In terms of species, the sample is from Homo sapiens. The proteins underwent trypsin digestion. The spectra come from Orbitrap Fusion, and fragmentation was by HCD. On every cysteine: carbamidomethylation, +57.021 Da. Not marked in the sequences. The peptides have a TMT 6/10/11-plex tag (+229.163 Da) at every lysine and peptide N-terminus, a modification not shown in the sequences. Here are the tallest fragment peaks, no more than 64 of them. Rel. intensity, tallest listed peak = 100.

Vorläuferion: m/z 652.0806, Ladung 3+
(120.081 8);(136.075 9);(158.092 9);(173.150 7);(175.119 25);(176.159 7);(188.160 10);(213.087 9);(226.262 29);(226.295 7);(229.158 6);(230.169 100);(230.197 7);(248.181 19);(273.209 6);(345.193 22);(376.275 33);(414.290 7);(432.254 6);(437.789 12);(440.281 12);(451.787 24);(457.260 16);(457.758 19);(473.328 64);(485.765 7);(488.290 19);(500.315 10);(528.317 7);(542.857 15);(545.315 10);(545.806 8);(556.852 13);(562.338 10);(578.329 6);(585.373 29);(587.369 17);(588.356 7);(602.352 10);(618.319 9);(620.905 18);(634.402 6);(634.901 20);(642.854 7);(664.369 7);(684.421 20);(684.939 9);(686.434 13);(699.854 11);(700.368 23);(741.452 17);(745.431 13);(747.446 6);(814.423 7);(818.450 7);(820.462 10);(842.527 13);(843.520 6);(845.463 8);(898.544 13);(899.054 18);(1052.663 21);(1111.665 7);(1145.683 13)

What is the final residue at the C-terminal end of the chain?
Lysine (K)

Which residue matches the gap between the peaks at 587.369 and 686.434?
Gap of 99.065 observed, consistent with residue mass 99.068 for valine (V).

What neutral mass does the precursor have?
1953.220 Da [(m/z − 1.00728) × 3].

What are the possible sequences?
DLSKPIGVVNPK - near certain

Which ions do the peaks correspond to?
* 230.169 = tag ion
* 473.328 = y_2
* 376.275 = y_1
* 585.373 = b_7 2+
* 451.787 = b_4 2+
* 345.193 = b_1
* 1052.663 = y_8
* 634.901 = b_8 2+
* 741.452 = b_10 2+
* 587.369 = y_3
* 686.434 = y_4
* 842.527 = y_6
* 556.852 = b_6 2+
* 500.315 = b_5 2+
* 545.315 = b_3

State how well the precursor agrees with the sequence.
m/z calculated: 652.0817. Resulting error: -1.6 ppm.

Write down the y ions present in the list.
y1, y2, y3, y4, y6 and y8.

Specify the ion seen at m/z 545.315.
Peak m/z 545.315 -> b_3: the first 3 residues (DLS), charge 1+.

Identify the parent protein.
Neurobeachin-like protein 2 (NBEAL2, Q6ZNJ1), residues 2121 to 2132.